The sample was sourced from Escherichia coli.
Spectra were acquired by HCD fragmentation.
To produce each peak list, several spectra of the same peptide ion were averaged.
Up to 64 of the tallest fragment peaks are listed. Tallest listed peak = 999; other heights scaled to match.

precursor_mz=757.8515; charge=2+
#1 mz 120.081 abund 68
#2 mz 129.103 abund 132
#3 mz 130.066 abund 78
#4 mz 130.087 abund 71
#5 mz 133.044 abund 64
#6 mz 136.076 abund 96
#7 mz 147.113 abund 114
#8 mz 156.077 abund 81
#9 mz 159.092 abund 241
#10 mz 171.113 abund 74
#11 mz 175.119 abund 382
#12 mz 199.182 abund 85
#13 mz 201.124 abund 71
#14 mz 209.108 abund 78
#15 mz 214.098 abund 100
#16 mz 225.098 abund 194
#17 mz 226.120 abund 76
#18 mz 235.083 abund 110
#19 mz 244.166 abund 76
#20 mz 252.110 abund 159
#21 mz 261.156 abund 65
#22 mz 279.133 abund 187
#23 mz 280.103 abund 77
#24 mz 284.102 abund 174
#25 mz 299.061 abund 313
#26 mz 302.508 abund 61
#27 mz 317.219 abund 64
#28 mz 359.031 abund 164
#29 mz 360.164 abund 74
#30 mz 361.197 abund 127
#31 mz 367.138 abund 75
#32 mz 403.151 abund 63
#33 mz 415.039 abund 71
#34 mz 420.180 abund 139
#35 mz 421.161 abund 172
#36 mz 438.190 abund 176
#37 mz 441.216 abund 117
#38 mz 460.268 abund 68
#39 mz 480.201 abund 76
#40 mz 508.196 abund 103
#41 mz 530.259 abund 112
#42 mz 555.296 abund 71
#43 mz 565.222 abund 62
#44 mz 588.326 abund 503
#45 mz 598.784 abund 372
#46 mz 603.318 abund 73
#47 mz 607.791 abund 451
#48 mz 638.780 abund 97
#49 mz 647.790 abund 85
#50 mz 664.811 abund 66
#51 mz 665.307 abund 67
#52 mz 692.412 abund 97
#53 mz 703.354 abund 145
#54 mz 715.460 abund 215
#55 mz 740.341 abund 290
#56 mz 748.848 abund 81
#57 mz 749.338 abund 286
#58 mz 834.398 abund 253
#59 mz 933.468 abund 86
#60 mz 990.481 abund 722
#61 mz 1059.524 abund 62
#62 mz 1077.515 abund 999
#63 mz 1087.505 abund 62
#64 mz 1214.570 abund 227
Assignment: WNHSGVMDQVWR
Confidence: near certain
Other possibilities: none
Protein match: LPS-assembly protein LptD (lptD, P31554)
Protein's organism: Escherichia coli
Order taken from the database: none
Annotation:
| m/z | ion |
|---|---|
| 175.119 | y1 |
| 361.197 | y2 |
| 460.268 | y3 |
| 588.326 | y4 |
| 703.354 | y5 |
| 834.398 | y6 |
| 933.468 | y7 |
| 990.481 | y8 |
| 1077.515 | y9 |
| 1214.570 | y10 |
| 607.791 | y10²⁺ |
| 664.811 | y11²⁺ |
| 438.190 | b3 |
| 530.259 | y9-H2O²⁺ |
| 598.784 | y10-H2O²⁺ |
| 284.102 | b2-NH3 |
| 420.180 | b3-H2O |
| 421.161 | b3-NH3 |
| 508.196 | b4-NH3 |
| 565.222 | b5-NH3 |
| 748.848 | parent-H2O²⁺ |
| 749.338 | parent-NH3²⁺ |
| 225.098 | int(HS) |
| 252.110 | int(NH) |
| 159.092 | imm W |
| 665.307 | y11²⁺ iso1 |